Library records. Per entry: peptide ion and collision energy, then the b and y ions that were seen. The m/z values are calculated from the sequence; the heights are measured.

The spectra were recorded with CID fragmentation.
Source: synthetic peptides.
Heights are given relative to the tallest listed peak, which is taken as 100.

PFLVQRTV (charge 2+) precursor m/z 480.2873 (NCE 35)
* 219.134[2] [y2]
* 245.128[58] [b2]
* 358.213[40] [b3]
* 371.224[8] [b6^2]
* 375.235[12] [y3]
* 421.748[28] [b7^2]
* 431.761[6] [y7^2]
* 457.281[17] [b4]
* 503.294[47] [y4]
* 585.340[4] [b5]
* 602.362[65] [y5]
* 715.446[100] [y6]
* 741.441[4] [b6]
* 842.488[2] [b7]
* 862.515[14] [y7]

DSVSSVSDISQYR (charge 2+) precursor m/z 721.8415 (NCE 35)
* 302.135[4] [b3]
* 338.182[21] [y2]
* 389.167[5] [b4]
* 391.196[1] [y6^2]
* 434.712[1] [y7^2]
* 466.241[16] [y3]
* 476.199[4] [b5]
* 484.246[1] [y8^2]
* 527.762[3] [y9^2]
* 553.273[80] [y4]
* 571.278[7] [y10^2]
* 575.267[17] [b6]
* 620.812[9] [y11^2]
* 662.299[8] [b7]
* 664.328[10] [y12^2]
* 666.357[15] [y5]
* 777.326[8] [b8]
* 781.384[27] [y6]
* 868.416[100] [y7]
* 890.410[32] [b9]
* 967.484[20] [y8]
* 977.442[10] [b10]
* 1054.516[17] [y9]
* 1105.501[16] [b11]
* 1141.548[25] [y10]
* 1268.564[8] [b12]

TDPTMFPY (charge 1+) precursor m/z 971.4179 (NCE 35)
* 426.202[8] [y3]
* 546.223[3] [b5]
* 693.291[100] [b6]
* 755.343[10] [y6]
* 790.344[4] [b7]

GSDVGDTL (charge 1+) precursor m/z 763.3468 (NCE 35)
* 260.088[2] [b3]
* 359.156[10] [b4]
* 405.198[2] [y4]
* 416.178[7] [b5]
* 504.266[17] [y5]
* 531.205[33] [b6]
* 619.293[11] [y6]
* 632.252[100] [b7]

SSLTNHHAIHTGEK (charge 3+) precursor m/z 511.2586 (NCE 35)
* 147.113[2] [y1]
* 175.071[4] [b2]
* 286.145[2] [y5^2]
* 288.155[1] [b3]
* 333.177[1] [y3]
* 378.206[4] [y7^2]
* 389.203[5] [b4]
* 424.704[8] [b8^2]
* 434.225[4] [y4]
* 446.735[8] [y8^2]
* 481.246[5] [b9^2]
* 515.265[2] [y9^2]
* 549.776[3] [b10^2]
* 571.283[8] [y5]
* 572.286[19] [y10^2]
* 600.299[2] [b11^2]
* 622.810[83] [y11^2]
* 628.810[2] [b12^2]
* 640.305[2] [b6]
* 679.352[100] [y12^2]
* 684.367[15] [y6]
* 693.331[32] [b13^2]
* 722.868[15] [y13^2]
* 755.405[6] [y7]
* 777.364[2] [b7]
* 892.464[3] [y8]
* 961.485[1] [b9]

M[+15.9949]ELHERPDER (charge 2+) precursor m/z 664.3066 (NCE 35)
* 304.162[88] [y2]
* 469.726[1] [y7^2]
* 516.241[4] [y4]
* 526.268[19] [y8^2]
* 527.228[4] [b4]
* 656.271[17] [b5]
* 672.342[6] [y5]
* 812.372[6] [b6]
* 1024.452[100] [b8]
* 1051.528[2] [y8]
* 1153.494[4] [b9]

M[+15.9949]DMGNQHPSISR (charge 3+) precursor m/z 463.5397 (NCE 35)
* 263.070[17] [b2]
* 280.164[10] [y5^2]
* 348.693[5] [y6^2]
* 394.110[14] [b3]
* 412.722[3] [y7^2]
* 415.650[10] [b7^2]
* 451.132[5] [b4]
* 469.744[3] [y8^2]
* 498.254[100] [y9^2]
* 559.320[24] [y5]
* 564.234[78] [b10^2]
* 565.174[8] [b5]
* 621.288[31] [y11^2]
* 696.379[3] [y6]
* 830.292[2] [b7]